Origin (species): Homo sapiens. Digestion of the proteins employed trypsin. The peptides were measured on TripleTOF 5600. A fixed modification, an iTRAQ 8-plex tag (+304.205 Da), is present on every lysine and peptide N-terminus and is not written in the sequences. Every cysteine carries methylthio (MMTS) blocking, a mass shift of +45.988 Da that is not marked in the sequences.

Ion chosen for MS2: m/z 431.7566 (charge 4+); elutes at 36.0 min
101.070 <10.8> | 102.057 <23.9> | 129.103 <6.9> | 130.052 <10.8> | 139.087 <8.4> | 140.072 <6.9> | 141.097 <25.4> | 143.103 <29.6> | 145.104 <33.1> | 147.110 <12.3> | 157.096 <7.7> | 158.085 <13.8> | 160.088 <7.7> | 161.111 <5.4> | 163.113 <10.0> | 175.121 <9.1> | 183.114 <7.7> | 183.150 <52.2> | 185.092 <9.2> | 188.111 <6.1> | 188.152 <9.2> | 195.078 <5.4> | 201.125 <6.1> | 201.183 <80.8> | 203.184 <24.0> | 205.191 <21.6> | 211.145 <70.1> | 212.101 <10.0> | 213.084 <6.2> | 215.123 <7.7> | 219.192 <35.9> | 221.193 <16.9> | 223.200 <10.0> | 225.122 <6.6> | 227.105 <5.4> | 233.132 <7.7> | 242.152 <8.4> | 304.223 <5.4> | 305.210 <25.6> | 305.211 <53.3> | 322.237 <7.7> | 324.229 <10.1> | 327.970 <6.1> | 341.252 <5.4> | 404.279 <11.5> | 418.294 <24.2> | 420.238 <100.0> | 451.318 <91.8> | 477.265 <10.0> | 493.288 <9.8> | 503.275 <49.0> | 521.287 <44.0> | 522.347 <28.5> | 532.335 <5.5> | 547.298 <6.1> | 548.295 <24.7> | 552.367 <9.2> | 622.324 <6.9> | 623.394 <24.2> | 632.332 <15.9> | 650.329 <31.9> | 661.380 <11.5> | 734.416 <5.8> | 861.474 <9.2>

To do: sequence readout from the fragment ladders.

The precursor has m/z 431.7566 and charge 4+, which gives a neutral mass of 1722.997 Da.

y ladder, read from the C-terminal end, beginning with water plus a proton (19.018):
y1 451.318: +432.300 = K(+304.21)
y2 522.347: +71.029 = A
y3 623.394: +101.047 = T
MH+ - last y ion: 1100.61 = a gap (residues unknown)

We read the b series from the N-terminus, starting from a proton (1.007):
b1 420.238: +419.231 = D with the terminal +304.21
b2 521.287: +101.049 = T
b3 650.329: +129.042 = E

b 650.329 plus y 623.394 differs from the neutral mass plus two protons by 451.29 = a gap (residues unknown)

So far the sequence reads DTE<451.29>TAK, with masses in place of the unread parts.

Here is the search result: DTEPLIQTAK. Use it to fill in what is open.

Gap 451.29 -> PLIQ (451.279)
Whole peptide: calculated 1722.998 Da, measured 1722.997.

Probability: 0.99
Assigned peaks: 101.070: imm(Q), 305.211: cleaved tag, 324.229: int. PLI, 420.238: b1, 451.318: y1, 493.288: a2, 503.275: b2-H2O, 521.287: b2, 522.347: y2, 623.394: y3, 650.329: b3